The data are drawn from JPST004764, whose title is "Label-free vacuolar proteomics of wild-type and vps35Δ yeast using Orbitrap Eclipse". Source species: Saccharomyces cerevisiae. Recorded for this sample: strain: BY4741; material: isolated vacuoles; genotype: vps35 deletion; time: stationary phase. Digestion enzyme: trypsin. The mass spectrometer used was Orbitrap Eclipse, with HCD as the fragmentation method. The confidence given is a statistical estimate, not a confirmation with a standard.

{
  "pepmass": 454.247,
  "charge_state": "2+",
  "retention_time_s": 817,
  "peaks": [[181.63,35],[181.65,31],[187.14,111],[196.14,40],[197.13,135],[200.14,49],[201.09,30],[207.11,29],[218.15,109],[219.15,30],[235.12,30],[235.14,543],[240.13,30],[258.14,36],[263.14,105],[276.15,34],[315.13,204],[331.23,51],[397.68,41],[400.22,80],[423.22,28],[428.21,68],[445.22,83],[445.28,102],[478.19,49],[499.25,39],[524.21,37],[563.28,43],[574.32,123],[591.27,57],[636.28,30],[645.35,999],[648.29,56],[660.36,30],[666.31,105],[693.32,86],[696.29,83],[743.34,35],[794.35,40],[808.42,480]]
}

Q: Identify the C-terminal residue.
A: It is lysine (K).

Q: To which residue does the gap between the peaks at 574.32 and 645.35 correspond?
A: Spacing 71.03 -> alanine (A), residue mass 71.04.

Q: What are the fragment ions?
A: 218.15 = y2, 331.23 = y3, 445.28 = y4, 574.32 = y5, 645.35 = y6, 808.42 = y7, 263.14 = b2, 200.14 = y2-H2O, 235.14 = a2, 201.09 = internal AE, 315.13 = internal AEN, 428.21 = internal AENI, 478.19 = internal YAEN

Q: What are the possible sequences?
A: VYAENIAK
Posterior probability: 0.99

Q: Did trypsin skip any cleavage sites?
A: It has none.

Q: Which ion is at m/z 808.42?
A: That peak, m/z 808.42, is y7: the last 7 residues (YAENIAK), charge 1+.